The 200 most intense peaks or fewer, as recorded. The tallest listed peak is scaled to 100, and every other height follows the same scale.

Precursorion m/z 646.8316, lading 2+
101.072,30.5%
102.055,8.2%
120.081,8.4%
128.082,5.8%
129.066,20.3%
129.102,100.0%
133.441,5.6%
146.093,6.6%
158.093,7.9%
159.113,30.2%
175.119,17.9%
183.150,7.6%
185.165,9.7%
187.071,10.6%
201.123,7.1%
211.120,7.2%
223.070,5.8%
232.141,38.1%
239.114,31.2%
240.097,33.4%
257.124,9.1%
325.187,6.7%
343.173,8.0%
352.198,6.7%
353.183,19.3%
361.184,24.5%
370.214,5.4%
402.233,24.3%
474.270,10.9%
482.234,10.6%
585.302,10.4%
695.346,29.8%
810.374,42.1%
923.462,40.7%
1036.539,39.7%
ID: QQILDNVSGYR
Certainty: 99%
Molecular formula: C55H89N17O19
Calculated monoisotopic mass: 1291.6521 Da
Explained intensity: 47%
Bonds covered: 6 of 10
Precursor neutral mass: 1291.649 Da
Order taken from the database: N6-V7, S8-Y10
Labelled peaks: 101.072 a1, 158.093 y1-NH3, 175.119 y1, 239.114 b2-H2O, 240.097 b2-NH3, 257.124 b2, 352.198 b3-H2O, 353.183 b3-NH3, 482.234 y4, 695.346 y6, 810.374 y7, 923.462 y8, 1036.539 y9

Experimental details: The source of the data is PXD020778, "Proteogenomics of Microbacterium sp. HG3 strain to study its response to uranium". Origin (species): Microbacterium sp. Recorded for this sample: strain: HG3. The protein sample was treated with trypsin for digestion. Analysis was carried out on Q Exactive HF.